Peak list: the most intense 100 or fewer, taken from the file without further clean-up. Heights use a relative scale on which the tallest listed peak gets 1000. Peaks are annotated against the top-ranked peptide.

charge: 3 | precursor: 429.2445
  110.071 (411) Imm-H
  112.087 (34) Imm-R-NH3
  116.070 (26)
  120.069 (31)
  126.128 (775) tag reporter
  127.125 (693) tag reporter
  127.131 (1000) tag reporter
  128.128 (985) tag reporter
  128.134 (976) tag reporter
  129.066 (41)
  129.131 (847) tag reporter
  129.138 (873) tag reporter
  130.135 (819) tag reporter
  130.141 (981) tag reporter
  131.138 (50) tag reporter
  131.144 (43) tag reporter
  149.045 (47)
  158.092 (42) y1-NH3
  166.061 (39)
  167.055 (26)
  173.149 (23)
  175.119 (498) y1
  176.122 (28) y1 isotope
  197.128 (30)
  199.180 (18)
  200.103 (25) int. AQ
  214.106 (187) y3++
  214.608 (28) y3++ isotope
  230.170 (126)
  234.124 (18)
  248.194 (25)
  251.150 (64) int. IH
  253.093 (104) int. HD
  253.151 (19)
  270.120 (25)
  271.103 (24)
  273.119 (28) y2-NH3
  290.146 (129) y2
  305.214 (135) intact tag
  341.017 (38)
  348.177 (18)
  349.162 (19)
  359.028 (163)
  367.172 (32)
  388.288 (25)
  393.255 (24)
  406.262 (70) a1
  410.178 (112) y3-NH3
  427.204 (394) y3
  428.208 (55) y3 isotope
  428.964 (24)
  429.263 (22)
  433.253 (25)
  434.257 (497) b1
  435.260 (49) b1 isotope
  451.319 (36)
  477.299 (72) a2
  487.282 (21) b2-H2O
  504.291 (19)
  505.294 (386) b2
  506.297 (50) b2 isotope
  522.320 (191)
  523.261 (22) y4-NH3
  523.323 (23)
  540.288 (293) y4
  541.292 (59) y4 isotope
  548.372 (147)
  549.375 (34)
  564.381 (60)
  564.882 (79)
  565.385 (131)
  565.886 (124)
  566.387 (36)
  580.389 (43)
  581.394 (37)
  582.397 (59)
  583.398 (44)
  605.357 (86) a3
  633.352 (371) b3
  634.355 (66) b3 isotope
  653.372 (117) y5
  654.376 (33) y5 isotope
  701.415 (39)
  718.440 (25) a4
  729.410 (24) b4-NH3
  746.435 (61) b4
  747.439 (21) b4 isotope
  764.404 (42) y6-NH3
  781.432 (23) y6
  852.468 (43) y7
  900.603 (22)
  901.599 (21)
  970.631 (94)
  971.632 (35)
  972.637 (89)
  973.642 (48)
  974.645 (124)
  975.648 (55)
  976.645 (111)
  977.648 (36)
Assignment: (tmtpro)-EAQLIHDR [very high]
Modifications: a TMTpro tag on the N-terminus
Formula: C49[13C]7H93N15[15N]2O17
Explained intensity: 83%
Backbone bonds with an ion: 7 of 7
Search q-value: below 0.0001
Protein match: Solute carrier family 12 member 7 (SLC12A7, Q9Y666)
Protein positions: 949-956
Stretches of unproven order: none

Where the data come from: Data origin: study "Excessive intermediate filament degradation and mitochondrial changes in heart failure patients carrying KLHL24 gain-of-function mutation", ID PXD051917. The analysed material came from Homo sapiens. Protease for the digest: trypsin. Instrument = Orbitrap Exploris 480; fragmentation = HCD.